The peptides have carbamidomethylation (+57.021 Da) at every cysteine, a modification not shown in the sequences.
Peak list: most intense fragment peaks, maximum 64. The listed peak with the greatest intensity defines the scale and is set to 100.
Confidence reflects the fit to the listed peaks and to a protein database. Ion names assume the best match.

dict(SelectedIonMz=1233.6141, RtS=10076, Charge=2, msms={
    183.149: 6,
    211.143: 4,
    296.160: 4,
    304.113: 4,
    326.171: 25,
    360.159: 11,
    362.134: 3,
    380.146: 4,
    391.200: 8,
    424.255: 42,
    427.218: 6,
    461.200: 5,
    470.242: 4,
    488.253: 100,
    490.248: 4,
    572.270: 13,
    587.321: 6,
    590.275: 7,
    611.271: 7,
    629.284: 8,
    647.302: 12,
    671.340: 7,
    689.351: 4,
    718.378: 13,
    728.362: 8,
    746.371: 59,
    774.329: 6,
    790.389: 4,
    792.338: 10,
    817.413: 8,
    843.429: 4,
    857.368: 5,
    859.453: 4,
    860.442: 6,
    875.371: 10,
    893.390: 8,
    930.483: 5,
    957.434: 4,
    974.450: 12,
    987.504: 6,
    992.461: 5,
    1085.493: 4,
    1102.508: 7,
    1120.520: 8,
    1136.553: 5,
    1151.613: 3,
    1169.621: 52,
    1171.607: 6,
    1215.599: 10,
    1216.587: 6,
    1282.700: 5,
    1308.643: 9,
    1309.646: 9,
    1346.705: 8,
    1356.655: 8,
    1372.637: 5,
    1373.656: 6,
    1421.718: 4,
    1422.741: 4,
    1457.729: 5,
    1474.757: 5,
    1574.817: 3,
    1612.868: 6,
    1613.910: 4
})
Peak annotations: y3 at 391.200 | y4 at 488.253 | y5 at 587.321 | y10 at 1136.553 | y12 at 1346.705 | y13 at 1474.757 | b3 at 304.113 | b6 at 629.284 | b7 at 792.338 | b8 at 893.390 | b9 at 992.461 | b10 at 1120.520 | y4-CH4SO at 424.255 | y4-H2O at 470.242 | y11-CH4SO at 1169.621 | y12-CH4SO at 1282.700 | y13-NH3 at 1457.729 | b6-H2O at 611.271 | b7-H2O at 774.329 | b8-H2O at 875.371 | b9-H2O at 974.450 | b10-H2O at 1102.508 | b11-H2O at 1215.599 | b11-NH3 at 1216.587 | PID internal at 326.171 | DYT-H2O internal at 362.134 | DYT internal at 380.146 | DTPI internal at 427.218 | PPSTTY internal at 647.302 | PIDYTV internal at 689.351
Peptide candidates:
1. SDTPIDYTVQIPPSTTYVPPM(ox)K (probable, 90%)
Modifications: oxidation on M21
Elemental formula: C111H172N24O37S
Mass error: +4.1 ppm
Bonds covered: 10 of 21
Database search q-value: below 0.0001

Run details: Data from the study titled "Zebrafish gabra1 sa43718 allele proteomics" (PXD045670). Taxon: Danio rerio. TCA precipitation, PreOmics iST tryptic digestion, C18 nanoLC (180 min gradient), Q Exactive Plus DDA top10 positive mode, label-free spectral counts. Digestion protease: trypsin.